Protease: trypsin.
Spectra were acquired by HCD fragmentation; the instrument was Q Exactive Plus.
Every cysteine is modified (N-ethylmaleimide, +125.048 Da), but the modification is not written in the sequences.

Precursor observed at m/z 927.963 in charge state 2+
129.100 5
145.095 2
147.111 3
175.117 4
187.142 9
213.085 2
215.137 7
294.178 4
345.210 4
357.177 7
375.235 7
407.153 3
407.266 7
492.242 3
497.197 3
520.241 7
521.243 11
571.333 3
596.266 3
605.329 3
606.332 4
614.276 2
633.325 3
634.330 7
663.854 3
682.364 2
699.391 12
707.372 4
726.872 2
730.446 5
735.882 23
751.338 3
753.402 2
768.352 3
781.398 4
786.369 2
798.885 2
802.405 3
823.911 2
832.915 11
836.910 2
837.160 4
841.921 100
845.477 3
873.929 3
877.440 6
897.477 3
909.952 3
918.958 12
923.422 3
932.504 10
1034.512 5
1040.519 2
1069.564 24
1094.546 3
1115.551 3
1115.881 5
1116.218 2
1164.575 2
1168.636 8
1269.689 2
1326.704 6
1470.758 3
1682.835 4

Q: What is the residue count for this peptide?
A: 18 residues long.

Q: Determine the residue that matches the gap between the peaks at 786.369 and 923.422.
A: Gap: 137.053 | Match: histidine (H) | Residue mass: 137.059

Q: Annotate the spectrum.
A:
175.117,y1 +R
375.235,y3 +SL
730.446,y6 +ELI
845.477,y7 +D
932.504,y8 +S
1069.564,y9 +H
1168.636,y10 +V
1269.689,y11 +T
1326.704,y12 +G
663.854,y12++
707.372,y13++ +S
1470.758,y14 +G
735.882,y14++
1682.835,y16 +PD
841.921,y16++
877.440,y17++ +A
786.369,b9
923.422,b10 +H
726.872,y14-H2O++
832.915,y16-H2O++
768.352,b9-H2O
145.095,a2
918.958,precursor-H2O++

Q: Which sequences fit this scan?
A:
- TAPDGSGTVHSDELISLR (confident)

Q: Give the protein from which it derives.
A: HECT-type E3 ubiquitin transferase (HUWE1, X2JF73), residues 1850 to 1867.

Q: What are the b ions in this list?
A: b9 and b10.